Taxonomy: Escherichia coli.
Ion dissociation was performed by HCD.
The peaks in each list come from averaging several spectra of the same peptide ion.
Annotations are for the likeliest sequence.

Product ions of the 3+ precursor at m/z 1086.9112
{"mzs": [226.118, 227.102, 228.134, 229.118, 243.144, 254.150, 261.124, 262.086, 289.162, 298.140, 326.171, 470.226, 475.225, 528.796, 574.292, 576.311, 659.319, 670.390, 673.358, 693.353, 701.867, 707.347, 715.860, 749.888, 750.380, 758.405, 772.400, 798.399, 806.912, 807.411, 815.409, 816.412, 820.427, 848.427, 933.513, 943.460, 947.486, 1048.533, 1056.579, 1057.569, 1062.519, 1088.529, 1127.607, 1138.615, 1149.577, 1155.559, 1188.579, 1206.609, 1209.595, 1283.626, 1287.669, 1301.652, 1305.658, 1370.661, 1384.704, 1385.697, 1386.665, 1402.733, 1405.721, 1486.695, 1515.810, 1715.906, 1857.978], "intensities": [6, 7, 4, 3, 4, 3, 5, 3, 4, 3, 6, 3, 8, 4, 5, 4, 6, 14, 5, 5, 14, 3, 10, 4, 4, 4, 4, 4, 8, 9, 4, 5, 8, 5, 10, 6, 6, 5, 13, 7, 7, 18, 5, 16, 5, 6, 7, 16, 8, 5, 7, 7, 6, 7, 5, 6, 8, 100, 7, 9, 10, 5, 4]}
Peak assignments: 289.16 is y2 +NR; 475.23 is y4 +GE; 574.29 is y5 +V; 673.36 is y6 +V; 820.43 is y7 +F; 933.51 is y8 +I; 1048.53 is y9 +D; 1149.58 is y10 +T; 1206.61 is y11 +G; 1305.66 is y12 +V; 1402.73 is y13 +P; 701.87 is y13^2+; 1515.81 is y14 +L; 758.41 is y14^2+; 1715.91 is y16 +SL; 243.14 is b2 +NK; 815.41 is b7; 943.46 is b8 +Q; 659.32 is b11^2+ +LM[Oxidation]N; 715.86 is b12^2+ +L; 772.40 is b13^2+ +L; 1188.58 is y11-H2O; 1287.67 is y12-H2O; 1384.70 is y13-H2O; 1385.70 is y13-NH3; 693.35 is y13-NH3^2+; 749.89 is y14-NH3^2+; 226.12 is b2-NH3; 707.35 is b12-NH3^2+; 806.91 is b14-H2O^2+; 807.41 is b14-NH3^2+; 227.10 is PE internal; 228.13 is NL internal; 229.12 is DI internal; 254.15 is PVG internal; 261.12 is LM[Oxidation] internal; 262.09 is M[Oxidation]N internal; 298.14 is PEA internal; 470.23 is PVGTD internal; 750.38 is y14-NH3^2+ 13C
First choice: NKPEAQFQLM[Oxidation]NLLSLLPVGTDIFVVGENR (confidence 0.99)
PTMs: oxidation on M10
Protein's organism: Escherichia coli
Order not fixed by the main ion series: N1-K2, P3-F7, L9-N11, S14-L15, G26-E27, N28-R29